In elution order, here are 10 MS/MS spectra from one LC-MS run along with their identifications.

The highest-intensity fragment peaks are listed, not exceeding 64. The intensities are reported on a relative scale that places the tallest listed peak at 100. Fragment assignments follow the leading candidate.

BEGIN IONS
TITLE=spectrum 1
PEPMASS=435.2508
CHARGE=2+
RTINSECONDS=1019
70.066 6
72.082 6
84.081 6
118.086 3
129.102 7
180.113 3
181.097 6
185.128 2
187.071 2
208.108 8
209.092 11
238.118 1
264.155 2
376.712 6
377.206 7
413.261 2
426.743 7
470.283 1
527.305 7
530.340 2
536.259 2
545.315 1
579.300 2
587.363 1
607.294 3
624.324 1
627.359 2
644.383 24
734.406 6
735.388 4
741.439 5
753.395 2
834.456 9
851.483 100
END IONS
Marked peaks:
y1 +V	118.086
y5	530.340
y6 +G	587.363
y7 +G	644.383
y8 +P	741.439
b7	624.324
b8^2 +K	376.712
y7-NH3	627.359
b2-H2O	208.108
b2-NH3	209.092
b6-NH3	536.259
b7-NH3	607.294
b8-H2O	734.406
b8-NH3	735.388
p-NH3^2	426.743
GRAK internal	413.261
P immonium	70.066
V immonium	72.082
K-NH3 immonium	84.081
Candidate peptides:
#1 QPGGGRAKV (high)
Modified residues: none
Formula: C36H64N14O11
Bond coverage: 6 of 8
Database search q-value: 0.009
Neutral mass: 868.487 Da
Order not shown by the fragments: G5-A7

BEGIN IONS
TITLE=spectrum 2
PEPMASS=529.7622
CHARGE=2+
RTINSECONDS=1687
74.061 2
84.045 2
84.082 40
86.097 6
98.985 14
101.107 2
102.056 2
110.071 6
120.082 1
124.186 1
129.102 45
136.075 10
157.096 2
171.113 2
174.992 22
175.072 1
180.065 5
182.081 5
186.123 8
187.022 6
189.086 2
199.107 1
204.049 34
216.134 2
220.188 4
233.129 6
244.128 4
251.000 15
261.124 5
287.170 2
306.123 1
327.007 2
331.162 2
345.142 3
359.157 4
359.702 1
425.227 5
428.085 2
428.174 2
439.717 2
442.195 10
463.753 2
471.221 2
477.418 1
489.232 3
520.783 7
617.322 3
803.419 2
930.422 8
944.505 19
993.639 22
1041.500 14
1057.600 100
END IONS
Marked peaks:
y1 +Y	182.081
y2 +Y	345.142
y3 +P	442.195
y8	930.422
b2 +KS	216.134
b3 +D	331.162
b5 +TG	489.232
b6 +K	617.322
b2-NH3	199.107
b5-H2O	471.221
a1	101.107
T immonium	74.061
K-NH3 immonium	84.082
Y immonium	136.075
Candidate peptides:
#1 KSDTGKPYY (fairly high)
Modified residues: none
Formula: C48H71N11O16
Bond coverage: 7 of 8
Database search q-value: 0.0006
Neutral mass: 1057.510 Da
Order not shown by the fragments: T4-G5

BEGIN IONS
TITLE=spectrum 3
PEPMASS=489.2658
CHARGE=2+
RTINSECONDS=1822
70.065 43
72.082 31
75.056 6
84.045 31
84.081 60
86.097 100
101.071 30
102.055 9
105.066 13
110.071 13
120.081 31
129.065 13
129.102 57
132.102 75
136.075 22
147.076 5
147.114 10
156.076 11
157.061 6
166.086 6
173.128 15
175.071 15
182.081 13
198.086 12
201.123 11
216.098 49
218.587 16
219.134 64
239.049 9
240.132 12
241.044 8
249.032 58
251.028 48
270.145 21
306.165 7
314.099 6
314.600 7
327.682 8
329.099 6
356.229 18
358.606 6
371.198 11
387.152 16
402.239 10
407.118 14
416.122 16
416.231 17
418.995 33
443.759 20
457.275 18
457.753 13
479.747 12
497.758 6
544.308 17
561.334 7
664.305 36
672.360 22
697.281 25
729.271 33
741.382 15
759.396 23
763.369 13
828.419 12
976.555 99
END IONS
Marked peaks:
y1 +L	132.102
y2 +S	219.134
y3 +S	306.165
b3 +KQV	356.229
b4 +T	457.275
b5 +S	544.308
b6 +Q	672.360
b7 +S	759.396
y2-H2O	201.123
b2-NH3	240.132
b6-H2O^2	327.682
b7-H2O	741.382
b7-H2O^2	371.198
b8-H2O	828.419
V immonium	72.082
Q-NH3 immonium	84.045
K-NH3 immonium	84.081
L/I immonium	86.097
Q immonium	101.071
Candidate peptides:
#1 KQVTSQSSL (high)
Modified residues: none
Formula: C40H72N12O16
Bond coverage: 6 of 8
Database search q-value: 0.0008
Neutral mass: 976.517 Da
Order not shown by the fragments: K1-V3

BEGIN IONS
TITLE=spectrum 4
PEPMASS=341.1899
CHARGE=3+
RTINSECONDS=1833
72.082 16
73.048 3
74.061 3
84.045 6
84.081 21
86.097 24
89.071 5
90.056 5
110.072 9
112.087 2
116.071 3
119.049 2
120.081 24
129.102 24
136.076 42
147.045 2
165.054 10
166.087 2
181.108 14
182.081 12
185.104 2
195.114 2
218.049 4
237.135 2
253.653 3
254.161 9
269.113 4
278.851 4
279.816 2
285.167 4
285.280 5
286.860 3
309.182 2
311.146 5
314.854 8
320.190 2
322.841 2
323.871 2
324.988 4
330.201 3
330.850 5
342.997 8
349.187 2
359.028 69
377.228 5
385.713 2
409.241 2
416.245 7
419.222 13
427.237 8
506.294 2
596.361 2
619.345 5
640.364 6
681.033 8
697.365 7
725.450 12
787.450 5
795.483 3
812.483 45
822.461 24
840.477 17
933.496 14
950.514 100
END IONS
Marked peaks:
y1 +Y	182.081
y2 +S	269.113
y7	822.461
y8 +Q	950.514
b5^2	285.167
b6 +A	640.364
b7^2 +L	377.228
b8 +S	840.477
y8-NH3	933.496
a8	812.483
Q-NH3 immonium	84.045
L/I immonium	86.097
R-NH3 immonium	112.087
Y immonium	136.076
Candidate peptides:
#1 AQGRRALSY (high)
Modified residues: none
Formula: C43H72N16O13
Bond coverage: 6 of 8
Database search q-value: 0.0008
Neutral mass: 1020.548 Da
Order not shown by the fragments: G3-R5

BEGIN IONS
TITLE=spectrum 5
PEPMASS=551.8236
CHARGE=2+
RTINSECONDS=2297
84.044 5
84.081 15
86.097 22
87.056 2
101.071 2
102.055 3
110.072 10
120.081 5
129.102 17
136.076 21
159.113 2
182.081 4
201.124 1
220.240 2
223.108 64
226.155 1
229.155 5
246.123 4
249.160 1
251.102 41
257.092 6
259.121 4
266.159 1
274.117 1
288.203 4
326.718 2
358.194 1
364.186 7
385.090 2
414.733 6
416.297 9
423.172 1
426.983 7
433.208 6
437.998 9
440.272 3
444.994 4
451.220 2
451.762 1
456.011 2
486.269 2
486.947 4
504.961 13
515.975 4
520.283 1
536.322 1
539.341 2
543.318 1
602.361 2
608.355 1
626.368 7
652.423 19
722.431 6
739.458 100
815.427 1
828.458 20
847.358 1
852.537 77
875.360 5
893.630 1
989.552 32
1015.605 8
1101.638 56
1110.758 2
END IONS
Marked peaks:
y2 +RI	288.203
y3 +K	416.297
y5 +VH	652.423
y5^2	326.718
y6 +S	739.458
y7 +L	852.537
y8 +Y	1015.605
b2 +SY	251.102
b3 +L	364.186
b4 +S	451.220
b7 +VHK	815.427
b8^2 +R	486.269
y4-NH3	536.322
y6-NH3	722.431
b4-H2O	433.208
a2	223.108
LS internal	201.124
HK internal	266.159
K-NH3 immonium	84.081
L/I immonium	86.097
H immonium	110.072
Y immonium	136.076
Candidate peptides:
#1 SYLSVHKRI (high)
Modified residues: none
Formula: C50H83N15O13
Bond coverage: 7 of 8
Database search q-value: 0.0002
Neutral mass: 1101.633 Da
Order not shown by the fragments: V5-H6

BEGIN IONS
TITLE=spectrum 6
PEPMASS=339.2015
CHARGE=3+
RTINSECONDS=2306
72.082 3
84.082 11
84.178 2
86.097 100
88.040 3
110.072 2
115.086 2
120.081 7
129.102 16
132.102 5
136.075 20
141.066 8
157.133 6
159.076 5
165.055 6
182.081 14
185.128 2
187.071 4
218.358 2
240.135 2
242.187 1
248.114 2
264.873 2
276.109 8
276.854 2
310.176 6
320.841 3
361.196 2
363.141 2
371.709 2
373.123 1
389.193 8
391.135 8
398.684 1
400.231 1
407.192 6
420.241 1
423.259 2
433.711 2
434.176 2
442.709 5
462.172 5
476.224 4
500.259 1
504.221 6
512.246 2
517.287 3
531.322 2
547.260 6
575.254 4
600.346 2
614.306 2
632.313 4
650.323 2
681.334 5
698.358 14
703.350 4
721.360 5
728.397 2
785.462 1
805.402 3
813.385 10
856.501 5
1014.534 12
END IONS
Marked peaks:
y1 +L	132.102
y5	531.322
b6^2	371.709
y2-H2O	185.128
b2-NH3	240.135
b2-H2O^2	120.081
TRAA internal	400.231
K-NH3 immonium	84.082
L/I immonium	86.097
D immonium	88.040
Candidate peptides:
#1 KQIDTRAAL (fairly high)
Modified residues: none
Formula: C43H78N14O14
Bond coverage: 3 of 8
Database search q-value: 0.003
Neutral mass: 1014.583 Da
Order not shown by the fragments: K1-D4, T5-R6

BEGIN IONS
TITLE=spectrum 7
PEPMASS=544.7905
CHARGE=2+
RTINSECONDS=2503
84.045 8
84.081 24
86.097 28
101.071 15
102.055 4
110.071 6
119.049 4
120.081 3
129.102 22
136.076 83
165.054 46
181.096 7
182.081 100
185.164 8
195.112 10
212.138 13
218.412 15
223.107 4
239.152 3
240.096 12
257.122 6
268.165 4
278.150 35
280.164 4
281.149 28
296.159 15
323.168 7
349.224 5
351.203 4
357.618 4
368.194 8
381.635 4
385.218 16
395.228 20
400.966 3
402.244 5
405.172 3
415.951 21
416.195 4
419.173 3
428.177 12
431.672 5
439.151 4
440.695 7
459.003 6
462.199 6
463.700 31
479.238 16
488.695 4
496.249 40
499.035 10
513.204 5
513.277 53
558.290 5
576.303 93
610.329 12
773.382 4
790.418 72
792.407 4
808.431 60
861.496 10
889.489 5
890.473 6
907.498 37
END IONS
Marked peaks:
y1 +Y	182.081
y2 +V	281.149
y5 +PPT	576.303
b3 +KQQ	385.218
b4 +Q	513.277
b5 +P	610.329
b7 +PT	808.431
b8 +V	907.498
y5-H2O	558.290
b2-H2O	239.152
b3-NH3	368.194
b4-NH3	496.249
b7-H2O	790.418
b8-H2O	889.489
b8-NH3	890.473
PP internal	195.112
QQ internal	257.122
PPT-H2O internal	278.150
PPT internal	296.159
PPTV internal	395.228
Q-NH3 immonium	84.045
K-NH3 immonium	84.081
Q immonium	101.071
Y immonium	136.076
Candidate peptides:
#1 KQQQPPTVY (high)
Modified residues: none
Formula: C49H77N13O15
Bond coverage: 5 of 8
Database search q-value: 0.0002
Neutral mass: 1087.566 Da
Order not shown by the fragments: K1-Q3, P6-T7

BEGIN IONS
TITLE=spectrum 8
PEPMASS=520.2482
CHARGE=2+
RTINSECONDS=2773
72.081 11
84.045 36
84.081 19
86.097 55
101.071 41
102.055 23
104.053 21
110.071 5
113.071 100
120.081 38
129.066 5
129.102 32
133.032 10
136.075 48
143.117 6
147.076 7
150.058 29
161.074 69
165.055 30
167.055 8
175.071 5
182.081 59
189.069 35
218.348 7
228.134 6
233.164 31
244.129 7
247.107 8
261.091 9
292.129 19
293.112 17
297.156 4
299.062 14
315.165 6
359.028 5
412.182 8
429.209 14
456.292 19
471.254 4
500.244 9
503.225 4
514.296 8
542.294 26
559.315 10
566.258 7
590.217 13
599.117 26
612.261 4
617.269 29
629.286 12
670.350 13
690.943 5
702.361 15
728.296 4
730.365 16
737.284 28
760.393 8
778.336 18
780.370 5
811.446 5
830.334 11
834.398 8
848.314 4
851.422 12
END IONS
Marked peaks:
y1 +Y	182.081
y7	851.422
b2 +GM	189.069
b5 +ADK	503.225
b6 +N	617.269
b7 +I	730.365
y2-H2O	292.129
y2-NH3	293.112
y7-NH3	834.398
a2	161.074
a7	702.361
ADK internal	315.165
ADKN internal	429.209
DKNI internal	471.254
Q-NH3 immonium	84.045
K-NH3 immonium	84.081
L/I immonium	86.097
Q immonium	101.071
M immonium	104.053
Y immonium	136.075
Candidate peptides:
#1 GMADKNIQY (high)
Modified residues: none
Formula: C44H70N12O15S
Bond coverage: 5 of 8
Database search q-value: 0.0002
Neutral mass: 1038.482 Da
Order not shown by the fragments: G1-M2, A3-K5

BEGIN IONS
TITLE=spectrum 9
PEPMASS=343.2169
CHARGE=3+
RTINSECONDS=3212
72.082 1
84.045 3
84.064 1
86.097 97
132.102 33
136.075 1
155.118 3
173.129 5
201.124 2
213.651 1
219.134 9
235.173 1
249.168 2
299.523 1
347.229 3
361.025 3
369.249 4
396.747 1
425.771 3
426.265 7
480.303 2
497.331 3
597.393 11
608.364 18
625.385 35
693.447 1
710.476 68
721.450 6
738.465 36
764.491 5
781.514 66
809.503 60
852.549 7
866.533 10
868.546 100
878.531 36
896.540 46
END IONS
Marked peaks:
y1 +L	132.102
y2 +S	219.134
b3^2 +RIR	213.651
b4 +A	497.331
b4^2	249.168
b5 +Q	625.385
b6 +L	738.465
b7 +A	809.503
b8 +S	896.540
y2-H2O	201.124
b4-NH3	480.303
b5-NH3	608.364
b6-NH3	721.450
b7-NH3^2	396.747
b8-H2O	878.531
a5	597.393
a6	710.476
a7	781.514
a8	868.546
Q-NH3 immonium	84.045
L/I immonium	86.097
Candidate peptides:
#1 RIRAQLASL (high)
Modified residues: none
Formula: C44H82N16O12
Bond coverage: 6 of 8
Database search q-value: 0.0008
Neutral mass: 1026.629 Da
Order not shown by the fragments: R1-R3

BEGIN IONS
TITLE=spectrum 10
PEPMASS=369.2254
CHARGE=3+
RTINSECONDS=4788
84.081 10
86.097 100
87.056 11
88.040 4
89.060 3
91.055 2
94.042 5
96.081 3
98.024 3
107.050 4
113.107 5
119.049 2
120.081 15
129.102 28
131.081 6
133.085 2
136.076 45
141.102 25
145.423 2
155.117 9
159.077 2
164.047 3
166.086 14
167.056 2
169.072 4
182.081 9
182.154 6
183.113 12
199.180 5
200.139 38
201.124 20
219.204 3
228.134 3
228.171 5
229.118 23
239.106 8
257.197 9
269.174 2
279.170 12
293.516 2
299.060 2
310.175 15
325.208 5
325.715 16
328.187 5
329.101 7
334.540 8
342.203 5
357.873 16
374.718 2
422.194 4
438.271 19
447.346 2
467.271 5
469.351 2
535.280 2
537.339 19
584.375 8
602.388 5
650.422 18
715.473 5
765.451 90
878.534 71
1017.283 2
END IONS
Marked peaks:
y1 +Y	182.081
y2 +K	310.175
y3 +K	438.271
y4 +V	537.339
y4^2	269.174
y5 +L	650.422
y5^2	325.715
y6 +D	765.451
y7 +I	878.534
y7^3	293.516
b2 +NI	228.134
y6-NH3^2	374.718
a1	87.056
a2	200.139
ID-CO internal	201.124
VK internal	228.171
ID internal	229.118
KK internal	257.197
DLV internal	328.187
IID internal	342.203
LVKK internal	469.351
K-NH3 immonium	84.081
L/I immonium	86.097
D immonium	88.040
Y immonium	136.076
Candidate peptides:
#1 NIIDLVKKY (high)
Modified residues: none
Formula: C52H88N12O14
Bond coverage: 7 of 8
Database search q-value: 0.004
Neutral mass: 1104.654 Da
Order not shown by the fragments: N1-I2

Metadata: Sample species: Homo sapiens. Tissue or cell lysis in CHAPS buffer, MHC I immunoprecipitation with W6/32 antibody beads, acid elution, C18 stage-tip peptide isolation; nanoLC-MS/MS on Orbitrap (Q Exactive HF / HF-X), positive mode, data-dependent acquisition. Conditions of this sample: extract: MHC class I immunoprecipitated peptides. The peptides were measured without protease digestion.